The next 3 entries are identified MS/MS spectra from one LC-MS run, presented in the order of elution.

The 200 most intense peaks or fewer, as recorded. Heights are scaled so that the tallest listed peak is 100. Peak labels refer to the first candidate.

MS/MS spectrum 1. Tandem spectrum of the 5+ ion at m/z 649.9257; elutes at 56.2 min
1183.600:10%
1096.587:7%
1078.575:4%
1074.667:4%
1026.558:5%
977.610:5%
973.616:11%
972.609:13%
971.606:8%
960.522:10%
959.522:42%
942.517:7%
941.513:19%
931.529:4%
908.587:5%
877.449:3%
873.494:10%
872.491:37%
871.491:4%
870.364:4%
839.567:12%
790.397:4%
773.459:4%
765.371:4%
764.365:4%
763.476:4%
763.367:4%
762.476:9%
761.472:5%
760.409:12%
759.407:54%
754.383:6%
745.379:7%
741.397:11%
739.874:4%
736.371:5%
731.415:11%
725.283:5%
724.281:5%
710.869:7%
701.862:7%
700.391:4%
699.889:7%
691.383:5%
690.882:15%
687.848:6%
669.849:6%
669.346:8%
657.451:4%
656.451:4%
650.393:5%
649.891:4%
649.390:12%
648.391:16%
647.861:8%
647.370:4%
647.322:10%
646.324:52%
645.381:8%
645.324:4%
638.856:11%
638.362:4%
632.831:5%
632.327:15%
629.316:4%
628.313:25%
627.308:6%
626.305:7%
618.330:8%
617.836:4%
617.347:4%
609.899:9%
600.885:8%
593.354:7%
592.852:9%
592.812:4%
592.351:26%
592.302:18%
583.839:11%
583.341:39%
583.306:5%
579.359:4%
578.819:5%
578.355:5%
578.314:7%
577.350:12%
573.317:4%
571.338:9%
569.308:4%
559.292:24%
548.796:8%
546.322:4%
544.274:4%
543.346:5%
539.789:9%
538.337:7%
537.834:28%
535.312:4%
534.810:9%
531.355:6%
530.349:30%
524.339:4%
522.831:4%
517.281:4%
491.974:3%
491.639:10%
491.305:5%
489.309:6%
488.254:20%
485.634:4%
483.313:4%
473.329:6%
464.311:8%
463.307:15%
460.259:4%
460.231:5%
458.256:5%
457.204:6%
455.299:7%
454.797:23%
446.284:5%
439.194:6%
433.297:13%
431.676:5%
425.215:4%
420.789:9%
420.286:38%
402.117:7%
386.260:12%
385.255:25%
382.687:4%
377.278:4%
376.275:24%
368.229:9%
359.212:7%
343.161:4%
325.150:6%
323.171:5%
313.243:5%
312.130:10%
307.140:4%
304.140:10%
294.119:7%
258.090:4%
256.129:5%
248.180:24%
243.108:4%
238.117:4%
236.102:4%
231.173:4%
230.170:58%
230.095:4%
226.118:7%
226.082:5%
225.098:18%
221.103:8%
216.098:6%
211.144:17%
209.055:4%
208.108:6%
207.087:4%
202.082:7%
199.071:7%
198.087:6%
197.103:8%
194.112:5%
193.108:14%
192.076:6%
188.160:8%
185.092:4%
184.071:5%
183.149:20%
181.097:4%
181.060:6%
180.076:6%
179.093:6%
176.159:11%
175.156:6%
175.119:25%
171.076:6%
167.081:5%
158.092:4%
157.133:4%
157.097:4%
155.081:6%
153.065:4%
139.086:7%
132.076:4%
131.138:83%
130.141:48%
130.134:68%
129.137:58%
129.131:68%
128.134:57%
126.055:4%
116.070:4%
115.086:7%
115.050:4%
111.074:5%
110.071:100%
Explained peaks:
* 175.12 = y1 +R
* 385.26 = y3 +PI
* 839.57 = y5 +PK[TMT6plex]
* 420.29 = y5++
* 632.33 = y8++ +PC[Carbamidomethyl]S[Phospho]
* 739.87 = y10++ +SQ
* 359.21 = b1 +[TMT6plex]-E
* 488.25 = b2 +E
* 559.29 = b3 +A
* 646.32 = b4 +S
* 759.41 = b5 +L
* 872.49 = b6 +L
* 959.52 = b7 +S
* 1096.59 = b8 +H
* 548.80 = b8++
* 669.35 = b11++ +SPG
* 158.09 = y1-NH3
* 368.23 = y3-NH3
* 908.59 = y6-H3PO4
* 454.80 = y6-H3PO4++
* 534.81 = y7-H3PO4++
* 583.34 = y8-H3PO4++
* 647.37 = y9-H3PO4++
* 687.85 = y9-NH3++
* 690.88 = y10-H3PO4++
* 628.31 = b4-H2O
* 741.40 = b5-H2O
* 941.51 = b7-H2O
* 1078.58 = b8-H2O
* 539.79 = b8-H2O++
* 583.31 = b9-H2O++
* 710.87 = b12-H2O++
* 754.38 = b13-H2O++
* 460.26 = a2
* 618.33 = a4
* 731.42 = a5
* 931.53 = a7
* 155.08 = internal PG
* 157.10 = internal SP-CO
* 167.08 = internal SP-H2O
* 183.15 = internal PI-CO
* 184.07 = internal SN-H2O
* 185.09 = internal SP
* 197.10 = internal SH-CO
* 198.09 = internal QS-H2O
* 202.08 = internal SN
* 207.09 = internal SH-H2O
* 211.14 = internal PI
* 216.10 = internal QS
* 225.10 = internal SH
* 226.12 = internal QP
* 230.10 = internal PC[Carbamidomethyl]-CO
* 238.12 = internal PGT-H2O
* 243.11 = internal NQ
* 256.13 = internal PGT
* 258.09 = internal PC[Carbamidomethyl]
* 294.12 = internal SHS-H2O
* 312.13 = internal SHS
* 343.16 = internal SPGT
* 425.22 = internal LSHS
* 457.20 = internal PGTSN
* 110.07 = imm H
* 230.17 = tag ion
* 128.13 = tag reporter
* 129.13 = tag reporter
* 129.14 = tag reporter
* 130.13 = tag reporter
* 130.14 = tag reporter
* 131.14 = tag reporter
* 111.07 = imm H M+1
* 231.17 = tag ion M+1
* 386.26 = y3 M+1
* 420.79 = y5++ M+1
* 455.30 = y6-H3PO4++ M+1
* 535.31 = y7-H3PO4++ M+1
* 583.84 = y8-H3PO4++ M+1
* 629.32 = b4-H2O M+1
* 632.83 = y8++ M+1
* 647.32 = b4 M+1
* 669.85 = b11++ M+1
* 691.38 = y10-H3PO4++ M+1
* 760.41 = b5 M+1
* 873.49 = b6 M+1
* 942.52 = b7-H2O M+1
* 960.52 = b7 M+1
Possible peptides:
#1 [TMT6plex]-EEASLLSHSPGTSNQSQPC[Carbamidomethyl]S[Phospho]PK[TMT6plex]PIR (confidence 99%)

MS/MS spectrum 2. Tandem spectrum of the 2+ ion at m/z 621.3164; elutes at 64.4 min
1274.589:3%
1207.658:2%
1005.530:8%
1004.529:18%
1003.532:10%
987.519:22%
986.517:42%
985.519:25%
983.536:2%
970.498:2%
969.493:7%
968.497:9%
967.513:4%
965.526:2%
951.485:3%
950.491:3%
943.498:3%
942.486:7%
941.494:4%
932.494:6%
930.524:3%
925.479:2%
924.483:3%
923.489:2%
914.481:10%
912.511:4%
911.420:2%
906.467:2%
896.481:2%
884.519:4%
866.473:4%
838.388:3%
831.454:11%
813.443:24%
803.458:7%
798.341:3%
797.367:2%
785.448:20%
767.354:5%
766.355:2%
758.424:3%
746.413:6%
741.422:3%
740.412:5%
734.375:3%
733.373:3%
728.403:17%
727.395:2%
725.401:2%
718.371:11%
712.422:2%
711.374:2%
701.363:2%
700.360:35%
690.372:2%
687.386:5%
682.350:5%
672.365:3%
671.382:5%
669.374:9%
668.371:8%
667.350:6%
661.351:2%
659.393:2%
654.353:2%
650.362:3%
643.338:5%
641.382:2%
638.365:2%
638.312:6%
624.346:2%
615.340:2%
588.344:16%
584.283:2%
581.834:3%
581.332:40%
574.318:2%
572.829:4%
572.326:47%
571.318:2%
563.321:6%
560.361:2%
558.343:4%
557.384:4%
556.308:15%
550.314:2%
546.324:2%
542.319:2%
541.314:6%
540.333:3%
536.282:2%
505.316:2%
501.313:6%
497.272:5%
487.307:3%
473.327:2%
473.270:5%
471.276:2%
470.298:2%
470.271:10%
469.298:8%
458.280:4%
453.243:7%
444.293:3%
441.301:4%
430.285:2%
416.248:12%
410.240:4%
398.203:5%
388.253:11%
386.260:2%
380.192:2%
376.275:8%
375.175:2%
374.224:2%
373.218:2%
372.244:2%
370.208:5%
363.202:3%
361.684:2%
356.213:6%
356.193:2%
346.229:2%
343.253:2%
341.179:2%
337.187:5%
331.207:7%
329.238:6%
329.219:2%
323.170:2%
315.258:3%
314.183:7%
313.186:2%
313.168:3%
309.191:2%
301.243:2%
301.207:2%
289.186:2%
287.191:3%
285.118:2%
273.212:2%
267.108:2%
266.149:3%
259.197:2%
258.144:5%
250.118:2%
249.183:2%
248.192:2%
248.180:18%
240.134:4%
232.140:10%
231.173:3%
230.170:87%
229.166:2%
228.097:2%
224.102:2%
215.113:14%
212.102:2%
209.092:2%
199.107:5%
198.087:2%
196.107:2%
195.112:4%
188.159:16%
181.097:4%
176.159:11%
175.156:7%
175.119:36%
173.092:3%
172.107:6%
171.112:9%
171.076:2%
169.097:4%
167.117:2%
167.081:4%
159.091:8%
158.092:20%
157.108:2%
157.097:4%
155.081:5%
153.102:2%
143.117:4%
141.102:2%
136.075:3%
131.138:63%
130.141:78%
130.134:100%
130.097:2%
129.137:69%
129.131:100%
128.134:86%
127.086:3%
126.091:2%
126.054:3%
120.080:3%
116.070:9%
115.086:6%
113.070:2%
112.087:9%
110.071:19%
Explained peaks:
* 175.12 = y1 +R
* 232.14 = y2 +G
* 331.21 = y3 +V
* 444.29 = y4 +L
* 501.31 = y5 +G
* 588.34 = y6 +S
* 416.25 = b1 +[TMT6plex]-W
* 473.27 = b2 +G
* 798.34 = b5 +T[Phospho]SG
* 911.42 = b6 +L
* 157.11 = y1-H2O
* 158.09 = y1-NH3
* 215.11 = y2-NH3
* 314.18 = y3-NH3
* 571.32 = y6-NH3
* 671.38 = y7-H3PO4
* 728.40 = y8-H3PO4
* 556.31 = b3-H3PO4
* 643.34 = b4-H3PO4
* 700.36 = b5-H3PO4
* 813.44 = b6-H3PO4
* 912.51 = b7-H3PO4
* 388.25 = a1
* 572.33 = precursor-H3PO4++
* 240.13 = internal SGL-H2O
* 258.14 = internal SGL
* 112.09 = imm R-NH3
* 159.09 = imm W
* 230.17 = tag ion
* 128.13 = tag reporter
* 129.13 = tag reporter
* 129.14 = tag reporter
* 130.13 = tag reporter
* 130.14 = tag reporter
* 131.14 = tag reporter
* 231.17 = tag ion M+1
* 572.83 = precursor-H3PO4++ M+1
* 701.36 = b5-H3PO4 M+1
Possible peptides:
#1 [TMT6plex]-WGT[Phospho]SGLVGR (confidence 99%)

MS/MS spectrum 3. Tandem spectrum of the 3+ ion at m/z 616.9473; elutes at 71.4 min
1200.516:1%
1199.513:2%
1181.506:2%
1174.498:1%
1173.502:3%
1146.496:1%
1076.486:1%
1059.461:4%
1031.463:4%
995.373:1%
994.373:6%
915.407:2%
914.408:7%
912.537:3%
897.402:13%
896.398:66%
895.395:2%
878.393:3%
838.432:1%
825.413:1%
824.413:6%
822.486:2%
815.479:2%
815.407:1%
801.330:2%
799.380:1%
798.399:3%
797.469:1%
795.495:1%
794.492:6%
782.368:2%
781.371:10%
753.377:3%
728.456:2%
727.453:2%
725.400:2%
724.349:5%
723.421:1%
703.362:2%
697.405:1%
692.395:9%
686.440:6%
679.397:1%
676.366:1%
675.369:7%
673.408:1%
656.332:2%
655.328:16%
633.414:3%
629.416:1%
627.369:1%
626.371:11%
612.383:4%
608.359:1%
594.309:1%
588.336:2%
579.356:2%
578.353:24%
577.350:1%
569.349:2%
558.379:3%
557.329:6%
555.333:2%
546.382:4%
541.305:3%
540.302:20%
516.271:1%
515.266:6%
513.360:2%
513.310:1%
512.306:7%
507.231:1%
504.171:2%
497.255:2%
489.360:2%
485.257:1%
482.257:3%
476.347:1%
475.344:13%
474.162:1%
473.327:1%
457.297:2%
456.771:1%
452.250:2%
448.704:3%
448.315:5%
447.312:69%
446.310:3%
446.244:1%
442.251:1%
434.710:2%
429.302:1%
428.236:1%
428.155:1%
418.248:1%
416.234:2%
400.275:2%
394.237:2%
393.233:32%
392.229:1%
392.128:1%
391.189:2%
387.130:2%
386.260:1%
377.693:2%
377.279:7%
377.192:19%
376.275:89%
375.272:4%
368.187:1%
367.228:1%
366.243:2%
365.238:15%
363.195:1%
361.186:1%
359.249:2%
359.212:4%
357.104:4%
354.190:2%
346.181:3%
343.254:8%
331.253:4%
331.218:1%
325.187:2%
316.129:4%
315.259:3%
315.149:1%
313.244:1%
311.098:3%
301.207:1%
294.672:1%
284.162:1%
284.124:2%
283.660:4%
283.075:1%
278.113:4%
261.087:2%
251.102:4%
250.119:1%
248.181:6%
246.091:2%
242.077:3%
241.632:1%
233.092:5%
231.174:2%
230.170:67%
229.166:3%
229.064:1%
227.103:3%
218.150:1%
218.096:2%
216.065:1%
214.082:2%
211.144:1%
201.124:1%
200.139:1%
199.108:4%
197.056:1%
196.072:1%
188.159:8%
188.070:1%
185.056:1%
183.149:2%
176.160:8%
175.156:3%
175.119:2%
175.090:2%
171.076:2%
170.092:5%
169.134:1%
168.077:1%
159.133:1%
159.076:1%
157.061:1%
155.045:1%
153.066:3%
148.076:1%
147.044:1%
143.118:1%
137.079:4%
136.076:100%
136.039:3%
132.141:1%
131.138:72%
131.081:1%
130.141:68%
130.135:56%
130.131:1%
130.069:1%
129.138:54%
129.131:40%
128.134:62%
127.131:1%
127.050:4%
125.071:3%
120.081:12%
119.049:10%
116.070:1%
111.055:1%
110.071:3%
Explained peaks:
* 376.28 = y1 +K[TMT6plex]
* 447.31 = y2 +A
* 578.35 = y3 +M
* 692.40 = y4 +N
* 428.24 = y5++ +Y
* 393.23 = b1 +[TMT6plex]-Y
* 540.30 = b2 +F
* 655.33 = b3 +D
* 994.37 = b6 +S[Phospho]GD
* 359.25 = y1-NH3
* 429.30 = y2-H2O
* 675.37 = y4-NH3
* 838.43 = y5-NH3
* 724.35 = b4-H3PO4
* 781.37 = b5-H3PO4
* 896.40 = b6-H3PO4
* 1059.46 = b7-H3PO4
* 1173.50 = b8-H3PO4
* 365.24 = a1
* 512.31 = a2
* 218.10 = internal NM-CO
* 246.09 = internal NM
* 250.12 = internal YN-CO
* 278.11 = internal YN
* 120.08 = imm F
* 136.08 = imm Y
* 230.17 = tag ion
* 127.13 = tag reporter
* 128.13 = tag reporter
* 129.13 = tag reporter
* 129.14 = tag reporter
* 130.13 = tag reporter
* 130.14 = tag reporter
* 130.14 = tag reporter
* 131.14 = tag reporter
* 132.14 = tag reporter M+1
* 137.08 = imm Y M+1
* 231.17 = tag ion M+1
* 366.24 = a1 M+1
* 377.28 = y1 M+1
* 394.24 = b1 M+1
* 448.32 = y2 M+1
* 513.31 = a2 M+1
* 541.31 = b2 M+1
* 579.36 = y3 M+1
* 656.33 = b3 M+1
* 782.37 = b5-H3PO4 M+1
* 897.40 = b6-H3PO4 M+1
* 995.37 = b6 M+1
* 1174.50 = b8-H3PO4 M+1
Possible peptides:
#1 [TMT6plex]-YFDS[Phospho]GDYNMAK[TMT6plex] (confidence 99%)

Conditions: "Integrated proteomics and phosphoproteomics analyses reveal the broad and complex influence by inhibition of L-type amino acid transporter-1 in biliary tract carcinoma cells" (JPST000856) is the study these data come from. The sample material stems from Homo sapiens. Conditions of this sample: strain: KKU-100; material: biliary tract cancer cells; extract: IMAC phosphopeptide enrichment. The digestion used trypsin. For these measurements the instrument was Q Exactive.